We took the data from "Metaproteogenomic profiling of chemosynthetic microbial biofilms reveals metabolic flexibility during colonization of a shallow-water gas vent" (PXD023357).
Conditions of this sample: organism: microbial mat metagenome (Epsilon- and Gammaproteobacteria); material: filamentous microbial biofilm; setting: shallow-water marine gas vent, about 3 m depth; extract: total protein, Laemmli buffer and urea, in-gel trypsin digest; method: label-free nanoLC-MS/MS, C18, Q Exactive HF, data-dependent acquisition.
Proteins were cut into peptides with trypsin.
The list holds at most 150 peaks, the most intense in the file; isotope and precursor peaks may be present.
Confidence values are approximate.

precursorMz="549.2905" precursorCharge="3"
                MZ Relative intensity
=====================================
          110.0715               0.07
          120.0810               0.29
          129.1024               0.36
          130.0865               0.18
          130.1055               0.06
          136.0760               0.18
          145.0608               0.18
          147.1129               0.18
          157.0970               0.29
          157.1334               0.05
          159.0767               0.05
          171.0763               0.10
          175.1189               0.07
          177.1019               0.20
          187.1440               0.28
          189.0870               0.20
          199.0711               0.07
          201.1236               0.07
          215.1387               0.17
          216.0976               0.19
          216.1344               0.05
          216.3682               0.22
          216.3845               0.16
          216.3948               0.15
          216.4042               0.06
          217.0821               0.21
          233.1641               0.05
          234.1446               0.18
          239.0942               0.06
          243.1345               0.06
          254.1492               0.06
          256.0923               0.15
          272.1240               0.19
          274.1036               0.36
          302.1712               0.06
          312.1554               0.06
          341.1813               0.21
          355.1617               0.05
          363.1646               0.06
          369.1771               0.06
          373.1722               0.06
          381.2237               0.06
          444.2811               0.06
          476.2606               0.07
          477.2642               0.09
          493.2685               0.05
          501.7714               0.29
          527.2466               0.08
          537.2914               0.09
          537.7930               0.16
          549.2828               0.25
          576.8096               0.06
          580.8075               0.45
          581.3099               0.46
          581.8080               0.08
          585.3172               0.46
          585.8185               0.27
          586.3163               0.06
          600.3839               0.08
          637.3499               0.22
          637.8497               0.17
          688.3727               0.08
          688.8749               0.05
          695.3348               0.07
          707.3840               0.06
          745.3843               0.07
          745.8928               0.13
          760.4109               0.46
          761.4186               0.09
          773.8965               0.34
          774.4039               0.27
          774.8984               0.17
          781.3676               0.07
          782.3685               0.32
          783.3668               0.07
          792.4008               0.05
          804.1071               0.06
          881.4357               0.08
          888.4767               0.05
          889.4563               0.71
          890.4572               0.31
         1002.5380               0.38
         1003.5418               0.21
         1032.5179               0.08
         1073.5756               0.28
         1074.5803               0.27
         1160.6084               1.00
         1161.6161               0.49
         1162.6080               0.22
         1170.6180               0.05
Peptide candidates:
  VGDTISAIEC[+57.0215]RPLSK 0.99
Molecular formula: C69H120N20O24S
Calculated monoisotopic mass: 1644.8505 Da
Intensity explained: 65%
Measured neutral mass: 1644.850 Da
Order not fixed by the main ion series: P12-L13
Labelled peaks: [(129.10, "a2"), (130.09, "y1-NH3"), (130.11, "a2 isotope"), (147.11, "y1"), (157.10, "b2"), (159.08, "internal SA"), (187.14, "internal TI-CO"), (189.09, "internal DT-CO"), (199.07, "internal DT-H2O"), (201.12, "internal IS"), (215.14, "internal TI"), (216.13, "y2-H2O"), (217.08, "internal DT"), (234.14, "y2"), (243.13, "internal IE"), (256.09, "internal GDT-H2O"), (272.12, "b3"), (274.10, "internal GDT"), (302.17, "internal TIS"), (355.16, "b4-H2O"), (373.17, "b4"), (444.28, "y4"), (501.77, "y8++"), (537.29, "y9++"), (580.81, "y10++"), (581.31, "y10++ isotope"), (581.81, "y10++ 2nd isotope"), (600.38, "y5"), (637.35, "y11++"), (637.85, "y11++ isotope"), (745.38, "y13++"), (760.41, "y6"), (761.42, "y6 isotope"), (773.90, "y14++"), (774.40, "y14++ isotope"), (774.90, "y14++ 2nd isotope"), (889.46, "y7"), (890.46, "y7 isotope"), (1002.54, "y8"), (1003.54, "y8 isotope"), (1073.58, "y9"), (1074.58, "y9 isotope"), (1160.61, "y10"), (1161.62, "y10 isotope")]